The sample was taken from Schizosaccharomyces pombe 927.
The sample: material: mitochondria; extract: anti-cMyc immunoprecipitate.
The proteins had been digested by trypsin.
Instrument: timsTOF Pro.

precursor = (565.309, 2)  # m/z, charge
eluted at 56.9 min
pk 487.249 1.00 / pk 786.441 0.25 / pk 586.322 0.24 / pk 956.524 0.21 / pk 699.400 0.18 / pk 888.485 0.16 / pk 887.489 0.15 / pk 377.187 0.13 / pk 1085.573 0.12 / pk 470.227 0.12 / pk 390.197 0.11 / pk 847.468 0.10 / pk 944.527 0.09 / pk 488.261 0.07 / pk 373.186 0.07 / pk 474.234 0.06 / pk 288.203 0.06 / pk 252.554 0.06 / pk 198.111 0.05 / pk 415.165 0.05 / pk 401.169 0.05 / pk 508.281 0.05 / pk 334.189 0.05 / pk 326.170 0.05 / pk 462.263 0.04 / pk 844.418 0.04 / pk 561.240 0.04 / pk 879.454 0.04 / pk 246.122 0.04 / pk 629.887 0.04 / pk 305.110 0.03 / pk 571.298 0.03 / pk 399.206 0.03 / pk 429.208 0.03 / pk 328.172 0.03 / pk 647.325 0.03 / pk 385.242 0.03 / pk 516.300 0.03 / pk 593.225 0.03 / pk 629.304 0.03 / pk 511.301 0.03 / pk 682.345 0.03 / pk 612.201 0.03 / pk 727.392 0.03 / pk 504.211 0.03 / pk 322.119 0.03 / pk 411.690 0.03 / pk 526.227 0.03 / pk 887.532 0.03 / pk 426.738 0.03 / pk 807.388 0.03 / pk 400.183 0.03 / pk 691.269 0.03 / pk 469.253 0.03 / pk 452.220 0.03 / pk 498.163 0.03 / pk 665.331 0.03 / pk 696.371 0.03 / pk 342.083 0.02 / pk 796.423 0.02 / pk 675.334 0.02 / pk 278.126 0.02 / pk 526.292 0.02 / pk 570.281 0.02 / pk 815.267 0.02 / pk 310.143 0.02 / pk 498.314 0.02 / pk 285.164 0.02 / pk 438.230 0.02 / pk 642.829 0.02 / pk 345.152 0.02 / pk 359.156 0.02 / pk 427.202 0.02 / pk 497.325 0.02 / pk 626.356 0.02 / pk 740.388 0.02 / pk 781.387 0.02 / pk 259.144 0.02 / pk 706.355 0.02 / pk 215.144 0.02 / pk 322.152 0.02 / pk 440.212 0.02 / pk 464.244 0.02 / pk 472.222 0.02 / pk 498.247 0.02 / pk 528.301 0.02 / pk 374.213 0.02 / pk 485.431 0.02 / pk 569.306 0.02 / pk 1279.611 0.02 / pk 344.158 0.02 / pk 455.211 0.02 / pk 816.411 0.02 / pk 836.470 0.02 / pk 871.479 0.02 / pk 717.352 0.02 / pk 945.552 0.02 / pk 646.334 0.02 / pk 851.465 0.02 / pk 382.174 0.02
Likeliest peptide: ELTSLVPNEK
Posterior probability: 99%
Modified residues: none
Molecular formula: C49H84N12O18
Explained intensity: 42%
Backbone bonds with an ion: 6 of 9
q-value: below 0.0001
Protein match: Translocation protein sec63 (sec63, Q9HGN7)
Protein's organism: Schizosaccharomyces pombe
Fragment annotation: 390.197 (y3); 487.249 (y4); 586.322 (y5); 699.400 (y6); 786.441 (y7); 887.489 (y8); 470.227 (y4-NH3); 326.170 (b3-H2O); 526.292 (b5-H2O); 440.212 (int(VPNE)); 888.485 (y8 iso1)